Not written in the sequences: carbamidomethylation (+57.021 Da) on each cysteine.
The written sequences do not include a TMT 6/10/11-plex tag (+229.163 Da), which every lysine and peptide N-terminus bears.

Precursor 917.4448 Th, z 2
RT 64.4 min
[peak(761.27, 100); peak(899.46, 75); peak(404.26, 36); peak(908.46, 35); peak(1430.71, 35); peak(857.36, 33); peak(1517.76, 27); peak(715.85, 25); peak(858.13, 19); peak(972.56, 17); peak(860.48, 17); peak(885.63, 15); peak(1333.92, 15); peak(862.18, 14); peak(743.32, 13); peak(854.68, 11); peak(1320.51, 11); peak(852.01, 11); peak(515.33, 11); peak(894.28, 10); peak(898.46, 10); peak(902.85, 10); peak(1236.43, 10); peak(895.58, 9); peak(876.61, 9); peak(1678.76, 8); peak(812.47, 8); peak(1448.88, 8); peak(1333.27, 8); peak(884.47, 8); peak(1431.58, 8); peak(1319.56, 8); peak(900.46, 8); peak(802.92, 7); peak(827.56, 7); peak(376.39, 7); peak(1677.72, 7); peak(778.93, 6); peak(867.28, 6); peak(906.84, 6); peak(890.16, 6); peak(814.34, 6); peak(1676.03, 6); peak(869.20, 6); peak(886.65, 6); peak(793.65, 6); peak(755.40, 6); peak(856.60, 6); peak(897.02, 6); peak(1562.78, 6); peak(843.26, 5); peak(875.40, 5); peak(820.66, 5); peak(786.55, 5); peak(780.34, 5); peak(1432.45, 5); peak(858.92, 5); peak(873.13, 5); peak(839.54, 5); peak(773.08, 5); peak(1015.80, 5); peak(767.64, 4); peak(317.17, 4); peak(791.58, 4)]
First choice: SSPPTSGEAFEENPR (prob. 0.99)
Modified residues: only the fixed ones
Theoretical neutral mass: 1832.8744 Da
Mass error: +0.4 ppm
Explained intensity: 30%
Organism: Paratrimastix pyriformis
Order not fixed by the main ion series: T5-S6, G7-E8, F10-E11, P14-R15
What each peak is: b1 at 317.17; a2 at 376.39; b2 at 404.26; y4 at 515.33; y13^2 at 715.85; b6 at 786.55; y6 at 791.58; precursor-H2O^2 at 908.46; b8 at 972.56; y11 at 1236.43; b11 at 1319.56; y13 at 1430.71; y13 isotope at 1431.58; b12 at 1448.88; y14 at 1517.76; b13 at 1562.78

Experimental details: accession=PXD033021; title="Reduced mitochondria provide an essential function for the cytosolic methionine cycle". Species: Paratrimastix pyriformis. The sample: material: cells; tmt channels: differential centrifugation subcellular fractions (LOPIT). Digestion was done with trypsin. Tandem mass spectra were obtained on Orbitrap Fusion by means of CID fragmentation. Expect fragment mass errors of up to 0.5 m/z.